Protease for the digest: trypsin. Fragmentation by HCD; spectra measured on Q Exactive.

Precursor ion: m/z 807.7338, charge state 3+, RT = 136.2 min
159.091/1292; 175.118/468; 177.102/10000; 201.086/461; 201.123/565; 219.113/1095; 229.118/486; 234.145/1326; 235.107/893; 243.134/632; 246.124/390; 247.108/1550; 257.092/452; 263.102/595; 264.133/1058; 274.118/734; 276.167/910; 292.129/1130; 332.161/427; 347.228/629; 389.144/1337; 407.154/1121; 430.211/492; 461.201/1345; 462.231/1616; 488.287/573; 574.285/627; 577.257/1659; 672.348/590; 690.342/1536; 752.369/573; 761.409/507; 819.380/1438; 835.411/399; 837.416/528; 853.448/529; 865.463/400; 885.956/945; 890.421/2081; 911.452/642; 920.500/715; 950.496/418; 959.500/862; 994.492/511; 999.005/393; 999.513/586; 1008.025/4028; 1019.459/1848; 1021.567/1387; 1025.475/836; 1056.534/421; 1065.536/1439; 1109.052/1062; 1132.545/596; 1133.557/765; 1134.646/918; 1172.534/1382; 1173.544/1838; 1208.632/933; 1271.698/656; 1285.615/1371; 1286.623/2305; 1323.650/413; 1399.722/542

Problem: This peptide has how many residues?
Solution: A total of 20 residues.

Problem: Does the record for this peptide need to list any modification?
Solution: Yes. Present: carbamidomethylation on the N-terminus.

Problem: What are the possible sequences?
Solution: [+57.0215]-FSDPFGQWQHLTIPAYEISK, probability 0.85

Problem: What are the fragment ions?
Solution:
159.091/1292 immonium W; 175.118/468 unassigned; 177.102/10000 a1; 201.086/461 unassigned; 201.123/565 internal IS; 219.113/1095 unassigned; 229.118/486 unassigned; 234.145/1326 y2; 235.107/893 internal AY; 243.134/632 internal EI; 246.124/390 unassigned; 247.108/1550 unassigned; 257.092/452 unassigned; 263.102/595 unassigned; 264.133/1058 a2; 274.118/734 b2-H2O; 276.167/910 unassigned; 292.129/1130 b2; 332.161/427 internal PAY; 347.228/629 y3; 389.144/1337 b3-H2O; 407.154/1121 b3; 430.211/492 internal PFGQ; 461.201/1345 internal PAYE; 462.231/1616 unassigned; 488.287/573 unassigned; 574.285/627 internal PAYEI; 577.257/1659 unassigned; 672.348/590 y17³⁺; 690.342/1536 unassigned; 752.369/573 unassigned; 761.409/507 unassigned; 819.380/1438 unassigned; 835.411/399 unassigned; 837.416/528 unassigned; 853.448/529 unassigned; 865.463/400 unassigned; 885.956/945 y15²⁺; 890.421/2081 unassigned; 911.452/642 unassigned; 920.500/715 y8; 950.496/418 y16-H2O²⁺; 959.500/862 y16²⁺; 994.492/511 unassigned; 999.005/393 y17-H2O²⁺; 999.513/586 y17-NH3²⁺; 1008.025/4028 y17²⁺; 1019.459/1848 unassigned; 1021.567/1387 y9; 1025.475/836 unassigned; 1056.534/421 y18-H2O²⁺; 1065.536/1439 y18²⁺; 1109.052/1062 y19²⁺; 1132.545/596 unassigned; 1133.557/765 unassigned; 1134.646/918 y10; 1172.534/1382 unassigned; 1173.544/1838 unassigned; 1208.632/933 unassigned; 1271.698/656 y11; 1285.615/1371 unassigned; 1286.623/2305 unassigned; 1323.650/413 unassigned; 1399.722/542 unassigned